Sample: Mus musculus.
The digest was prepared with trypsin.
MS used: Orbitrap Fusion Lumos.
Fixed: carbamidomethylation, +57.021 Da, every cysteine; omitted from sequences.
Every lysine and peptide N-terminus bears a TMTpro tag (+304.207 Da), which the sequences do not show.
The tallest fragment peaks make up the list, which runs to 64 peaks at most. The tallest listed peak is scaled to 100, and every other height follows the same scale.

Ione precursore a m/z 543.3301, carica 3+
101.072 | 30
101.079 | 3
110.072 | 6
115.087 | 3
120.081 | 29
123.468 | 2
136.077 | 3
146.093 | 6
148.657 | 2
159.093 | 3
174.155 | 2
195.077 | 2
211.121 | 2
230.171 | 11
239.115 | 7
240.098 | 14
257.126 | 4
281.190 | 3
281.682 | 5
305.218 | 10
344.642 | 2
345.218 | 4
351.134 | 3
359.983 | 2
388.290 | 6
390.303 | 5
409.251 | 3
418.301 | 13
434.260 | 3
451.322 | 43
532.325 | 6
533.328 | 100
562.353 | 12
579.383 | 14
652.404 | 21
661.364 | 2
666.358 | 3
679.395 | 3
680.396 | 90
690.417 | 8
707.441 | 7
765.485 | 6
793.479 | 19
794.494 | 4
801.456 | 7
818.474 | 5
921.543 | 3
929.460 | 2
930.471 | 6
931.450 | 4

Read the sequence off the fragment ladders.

Neutral precursor mass: 1626.968 Da, from m/z 543.3301 at charge 3+.

y ladder, read from the C-terminal end, beginning with water plus a proton (19.018):
y1 451.322: +432.304 = K(+304.21)
y2 579.383: +128.061 = Q
y3 707.441: +128.058 = Q
Last y ion to whole peptide (MH+): 920.53 = residues left unassigned

The b ladder begins at 1.007 (a proton) and is read from the N-terminus:
b1 418.301: +417.294 = L/I with the terminal +304.21
b2 533.328: +115.027 = D
b3 680.396: +147.068 = F
b4 793.479: +113.083 = L/I
b5 921.543: +128.064 = Q
Spacing between the final b ion and MH+ minus water: 688.42 = residues left unassigned

The matched sequence, LDFIQQQK, has a theoretical mass of 1626.959 Da. The mass differences alone cannot distinguish L from I.

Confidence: confident
Peak annotations: {"y1+": 451.322, "y2+": 579.383, "y3+": 707.441, "b1+": 418.301, "b2+": 533.328, "b3+": 680.396, "b4+": 793.479, "b5+": 921.543, "y2-NH3+": 562.353, "y2-NH3++": 281.682, "y3-NH3+": 690.417, "y4-NH3+": 818.474, "a1+": 390.303, "a3+": 652.404, "a4+": 765.485, "QQ internal": 257.126, "Imm-Q": 101.072, "Imm-F": 120.081, "cleaved tag": 305.218}